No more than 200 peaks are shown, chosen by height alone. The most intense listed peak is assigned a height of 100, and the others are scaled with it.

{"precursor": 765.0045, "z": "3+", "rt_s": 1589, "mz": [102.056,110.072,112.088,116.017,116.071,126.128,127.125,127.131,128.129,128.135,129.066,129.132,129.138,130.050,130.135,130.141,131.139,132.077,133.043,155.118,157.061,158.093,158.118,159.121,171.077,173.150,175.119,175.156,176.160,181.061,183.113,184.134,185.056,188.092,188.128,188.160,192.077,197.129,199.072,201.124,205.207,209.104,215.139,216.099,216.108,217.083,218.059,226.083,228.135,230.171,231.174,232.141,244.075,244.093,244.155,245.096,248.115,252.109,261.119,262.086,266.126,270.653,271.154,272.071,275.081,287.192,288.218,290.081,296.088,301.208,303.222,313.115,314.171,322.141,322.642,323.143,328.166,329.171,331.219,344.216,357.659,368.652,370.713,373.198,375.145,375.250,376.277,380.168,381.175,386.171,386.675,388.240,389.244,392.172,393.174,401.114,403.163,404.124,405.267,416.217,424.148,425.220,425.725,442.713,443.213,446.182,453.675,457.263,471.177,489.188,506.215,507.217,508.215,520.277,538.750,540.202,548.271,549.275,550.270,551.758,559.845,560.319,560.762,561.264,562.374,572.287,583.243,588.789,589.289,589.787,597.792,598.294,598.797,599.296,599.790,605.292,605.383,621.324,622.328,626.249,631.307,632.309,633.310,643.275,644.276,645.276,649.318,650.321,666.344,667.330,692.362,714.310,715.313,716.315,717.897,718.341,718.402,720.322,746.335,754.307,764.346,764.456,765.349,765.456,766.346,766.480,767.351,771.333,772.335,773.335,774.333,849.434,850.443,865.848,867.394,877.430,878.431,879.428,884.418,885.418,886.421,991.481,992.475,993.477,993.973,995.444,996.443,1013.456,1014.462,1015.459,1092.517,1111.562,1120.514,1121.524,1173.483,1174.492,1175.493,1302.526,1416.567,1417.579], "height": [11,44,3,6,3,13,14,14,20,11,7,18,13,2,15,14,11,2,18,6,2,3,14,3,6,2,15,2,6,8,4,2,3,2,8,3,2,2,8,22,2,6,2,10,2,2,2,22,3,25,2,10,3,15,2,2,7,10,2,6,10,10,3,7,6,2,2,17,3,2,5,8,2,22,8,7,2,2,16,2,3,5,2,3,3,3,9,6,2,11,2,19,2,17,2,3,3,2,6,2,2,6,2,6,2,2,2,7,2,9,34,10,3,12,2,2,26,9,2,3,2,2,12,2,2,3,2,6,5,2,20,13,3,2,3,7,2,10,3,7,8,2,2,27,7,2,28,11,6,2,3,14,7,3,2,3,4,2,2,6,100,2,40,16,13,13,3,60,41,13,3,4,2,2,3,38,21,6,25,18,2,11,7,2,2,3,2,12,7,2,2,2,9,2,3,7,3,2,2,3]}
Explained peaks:
imm E	102.056
imm H	110.072
imm R-NH3	112.088
reporter	126.128
reporter	127.125
reporter	127.131
reporter	128.129
reporter	128.135
int. GA	129.066
reporter	129.132
reporter	129.138
reporter	130.135
reporter	130.141
reporter	131.139
imm C(cam)	133.043
y1-NH3	158.093
y1	175.119
int. TD-H2O	199.072
int. AH	209.104
int. NE-CO	216.099
int. TD	217.083
int. GC(+57.02)	218.059
int. NE-H2O	226.083
int. IN	228.135
whole tag	230.171
whole tag M+1	231.174
y2	232.141
int. C(+57.02)T-H2O	244.075
int. NE	244.093
int. NE M+1	245.096
int. HN	252.109
int. C(+57.02)T	262.086
int. GAH	266.126
int. EC(+57.02)-H2O	272.071
int. NC(+57.02)	275.081
int. EC(+57.02)	290.081
a1	303.222
y5^2	322.141
y5^2 M+1	322.642
y5^2 M+2	323.143
b1	331.219
y6^2	357.659
y3-NH3	375.145
int. GAHN	380.168
int. GAHN M+1	381.175
y7^2	386.171
y7^2 M+1	386.675
b2	388.240
b2 M+1	389.244
y3	392.172
y3 M+1	393.174
int. C(+57.02)EI	403.163
int. NEC(+57.02)	404.124
y8^2	442.713
y8^2 M+1	443.213
y4-NH3	489.188
y4	506.215
y4 M+1	507.217
a3	520.277
b3	548.271
b3 M+1	549.275
a4	621.324
a4 M+1	622.328
y5-NH3	626.249
b4-H2O	631.307
b4-H2O M+1	632.309
b4-H2O M+2	633.310
y5	643.275
y5 M+1	644.276
y5 M+2	645.276
b4	649.318
b4 M+1	650.321
y6	714.310
y6 M+1	715.313
y6 M+2	716.315
b5-H2O	746.335
y7-NH3	754.307
y7	771.333
y7 M+1	772.335
y7 M+2	773.335
y7 M+3	774.333
a6	849.434
a6 M+1	850.443
y8-NH3	867.394
b6	877.430
b6 M+1	878.431
b6 M+2	879.428
y8	884.418
y8 M+1	885.418
y8 M+2	886.421
b7	991.481
y9-H2O	995.444
y9-H2O M+1	996.443
y9	1013.456
y9 M+1	1014.462
y9 M+2	1015.459
a8	1092.517
b8	1120.514
b8 M+1	1121.524
y10	1173.483
y11	1302.526
y12	1416.567
y12 M+1	1417.579
Candidates:
#1 (+229.16)-TGC(+57.02)TDINEC(+57.02)EIGAHNC(+57.02)GR 99%
PTMs: a TMT 6/10/11-plex tag on the N-terminus, carbamidomethylation on C3, carbamidomethylation on C9 and carbamidomethylation on C16
Formula: C86[13C]4H146N29[15N]O34S3
Mass error: +1.4 ppm
Explained intensity: 66%
Protein: Fibrillin-1 (Fbn1, Q61554)
Location: 1320-1337

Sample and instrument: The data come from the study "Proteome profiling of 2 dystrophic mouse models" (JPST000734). Origin (species): Mus musculus. Conditions of this sample: strain: C57BL/6 background; material: tibialis anterior muscle; health: mixed: healthy and Duchenne muscular dystrophy models; time: 16 weeks of age; multiplexed genotypes: wild type, mdx, mdx52 (3 mice each); fraction: IEF fraction 57. Digestion enzyme: trypsin. Fragmentation by HCD; spectra measured on Q Exactive.